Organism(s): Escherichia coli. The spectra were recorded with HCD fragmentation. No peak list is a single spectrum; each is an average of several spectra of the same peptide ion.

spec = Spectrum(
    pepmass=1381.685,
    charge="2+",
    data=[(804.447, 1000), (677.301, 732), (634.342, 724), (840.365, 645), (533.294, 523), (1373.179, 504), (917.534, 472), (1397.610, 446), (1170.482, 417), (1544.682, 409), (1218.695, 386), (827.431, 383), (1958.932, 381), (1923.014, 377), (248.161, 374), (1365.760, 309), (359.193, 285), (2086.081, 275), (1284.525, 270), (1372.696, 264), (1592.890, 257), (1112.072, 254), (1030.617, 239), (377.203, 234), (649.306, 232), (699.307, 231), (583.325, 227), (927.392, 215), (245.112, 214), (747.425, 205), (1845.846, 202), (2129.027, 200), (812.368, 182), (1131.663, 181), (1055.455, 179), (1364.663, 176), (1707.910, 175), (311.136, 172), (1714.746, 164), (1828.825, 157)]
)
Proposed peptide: Q(pyro)AQTQHYSQDNLFSTLLGLTGVETK, almost certain
Modifications: cyclisation to pyroglutamate on Q1
Calculated monoisotopic mass: 2761.3559 Da
Bonds covered: 19 of 24
Protein's organism: Escherichia coli
Residues whose order the peaks leave open: Q1-Q3, T4-Q5, G21-V22, T24-K25
Peaks accounted for:
248.161: y2
377.203: y3
533.294: y5
634.342: y6
747.425: y7
804.447: y8
917.534: y9
1030.617: y10
1131.663: y11
1218.695: y12
1365.760: y13
1592.890: y15
1707.910: y16
1923.014: y18
2086.081: y19
1112.072: y20²⁺
311.136: b3
677.301: b6
840.365: b7
927.392: b8
1055.455: b9
1170.482: b10
1284.525: b11
1397.610: b12
699.307: b12²⁺
1544.682: b13
1845.846: b16
1958.932: b17
2129.027: b19
359.193: y3-H2O
1714.746: b15-H2O
1828.825: b16-NH3
649.306: a6
812.368: a7
1373.179: precursor-NH3²⁺